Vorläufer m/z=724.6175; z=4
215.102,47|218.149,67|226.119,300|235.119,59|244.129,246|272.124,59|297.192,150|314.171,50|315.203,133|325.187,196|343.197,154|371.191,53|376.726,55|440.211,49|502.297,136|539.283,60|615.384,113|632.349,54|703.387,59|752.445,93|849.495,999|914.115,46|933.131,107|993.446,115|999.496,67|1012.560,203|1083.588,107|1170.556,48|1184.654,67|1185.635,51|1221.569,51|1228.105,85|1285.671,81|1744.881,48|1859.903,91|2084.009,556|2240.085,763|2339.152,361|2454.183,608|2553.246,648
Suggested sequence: VGSVVDVGVSHDSEDKTTAYPHIAAAAAK (0.99)
Modifications: none
Molecular formula: C125H199N35O44
Monoisotopic mass: 2894.4410 Da
Intensity explained: 88%
Cleavages seen: 17 of 28
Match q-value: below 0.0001
Protein: Ribose 5-phosphate isomerase (SMACR_07349, A0A8S8ZR14)
Residues: 37-65
Protein's organism: Sordaria macrospora
Observed mass: 2894.441 Da
Order taken from the database: V1-S3, G8-V9, S10-H11, S13-K16, A28-K29
Explained peaks:
* 218.149 = y2 +AK
* 502.297 = y6
* 615.384 = y7 +I
* 752.445 = y8 +H
* 376.726 = y8(2+)
* 849.495 = y9 +P
* 1012.560 = y10 +Y
* 1083.588 = y11 +A
* 1184.654 = y12 +T
* 1285.671 = y13 +T
* 1744.881 = y17
* 1859.903 = y18 +D
* 2084.009 = y20 +SH
* 2240.085 = y22 +GV
* 2339.152 = y23 +V
* 2454.183 = y24 +D
* 2553.246 = y25 +V
* 244.129 = b3 +VGS
* 343.197 = b4 +V
* 226.119 = b3-H2O
* 325.187 = b4-H2O
* 539.283 = b6-H2O
* 315.203 = a4
* 215.102 = internal-VD
* 235.119 = internal-PH
* 272.124 = internal-DVG
* 314.171 = internal-VVD
* 371.191 = internal-VDVG

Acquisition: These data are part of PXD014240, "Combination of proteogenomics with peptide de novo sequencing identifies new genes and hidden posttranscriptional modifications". Sampled organism(s): Sordaria macrospora. Sample conditions: strain: R19027 (wild type); genotype: wild type; genome: PRJNA391581; material: mycelium; time: 7 days; medium: BMM liquid medium; method: trypsin digestion, pH 8. Digest: trypsin.